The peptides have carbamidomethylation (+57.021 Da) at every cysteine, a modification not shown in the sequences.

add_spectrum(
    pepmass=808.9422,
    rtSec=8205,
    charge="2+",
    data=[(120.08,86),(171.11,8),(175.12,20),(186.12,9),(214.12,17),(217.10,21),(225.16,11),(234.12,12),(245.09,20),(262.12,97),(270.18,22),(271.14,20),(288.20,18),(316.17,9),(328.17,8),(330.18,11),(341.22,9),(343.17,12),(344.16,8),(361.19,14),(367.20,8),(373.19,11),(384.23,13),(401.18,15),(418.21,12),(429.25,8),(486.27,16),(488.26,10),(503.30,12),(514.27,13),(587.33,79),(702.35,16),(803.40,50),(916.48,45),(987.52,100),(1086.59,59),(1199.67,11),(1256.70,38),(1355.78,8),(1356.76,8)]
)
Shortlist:
1) FNVGLVAITDVQNAR, 0.99
Modified residues: none; Theoretical neutral mass: 1615.8682 Da; Share of listed intensity explained: 85%; Backbone bonds with an ion: 11 of 14; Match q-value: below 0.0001; Neutral mass: 1615.870 Da
Labelled peaks: [(120.08, "imm. F"), (171.11, "int. GL"), (175.12, "y1"), (186.12, "int. NV-CO"), (214.12, "int. NV"), (234.12, "a2"), (245.09, "b2-NH3"), (262.12, "b2"), (270.18, "int. VGL"), (271.14, "int. NVG"), (341.22, "int. GLVA"), (343.17, "b3-H2O"), (344.16, "b3-NH3"), (361.19, "b3"), (384.23, "int. NVGL"), (401.18, "b4-NH3"), (418.21, "b4"), (488.26, "y4"), (514.27, "b5-NH3"), (587.33, "y5"), (702.35, "y6"), (803.40, "y7"), (916.48, "y8"), (987.52, "y9"), (1086.59, "y10"), (1199.67, "y11"), (1256.70, "y12")]

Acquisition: Species in the dataset: Candida albicans and Proteus mirabilis HI4320. Sample details: strain: HI4320; medium: KBM cell culture medium; treatment: none (unconditioned medium); time: 5 h. The proteins had been digested by trypsin. MS/MS acquired on Q Exactive HF.